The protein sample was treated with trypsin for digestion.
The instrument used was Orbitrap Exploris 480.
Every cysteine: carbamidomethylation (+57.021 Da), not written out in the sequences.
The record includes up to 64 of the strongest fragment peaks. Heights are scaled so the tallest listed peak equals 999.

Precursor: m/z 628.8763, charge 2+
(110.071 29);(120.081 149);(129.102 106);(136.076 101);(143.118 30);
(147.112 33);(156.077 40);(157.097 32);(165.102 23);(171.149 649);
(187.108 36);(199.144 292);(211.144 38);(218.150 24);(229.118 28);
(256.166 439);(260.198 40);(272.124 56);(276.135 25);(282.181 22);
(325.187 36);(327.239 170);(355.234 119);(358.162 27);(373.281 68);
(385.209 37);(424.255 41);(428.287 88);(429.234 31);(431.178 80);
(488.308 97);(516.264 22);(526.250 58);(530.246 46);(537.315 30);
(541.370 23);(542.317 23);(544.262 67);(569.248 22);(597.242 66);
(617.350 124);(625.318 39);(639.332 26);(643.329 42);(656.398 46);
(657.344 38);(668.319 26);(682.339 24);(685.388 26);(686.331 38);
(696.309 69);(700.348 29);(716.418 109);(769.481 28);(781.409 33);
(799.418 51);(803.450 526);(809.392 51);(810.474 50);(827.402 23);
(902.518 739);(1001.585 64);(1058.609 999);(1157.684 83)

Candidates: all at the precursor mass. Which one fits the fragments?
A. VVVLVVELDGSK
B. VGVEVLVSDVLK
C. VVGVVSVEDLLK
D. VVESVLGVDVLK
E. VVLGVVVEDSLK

Select C (VVGVVSVEDLLK).

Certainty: very high, 99%
Assigned peaks:
y10: 1058.61
y8: 902.52
a2: 171.15
y7: 803.45
b3: 256.17
b2: 199.14
a4: 327.24
y5: 617.35
b4: 355.23
y6: 716.42
y1-H2O: 129.10
y4: 488.31
y11: 1157.68
SVED internal: 431.18
y3: 373.28
y9: 1001.59
y2: 260.20
VS internal: 187.11
y1: 147.11
VG internal: 157.10
VE internal: 229.12
EDL internal: 358.16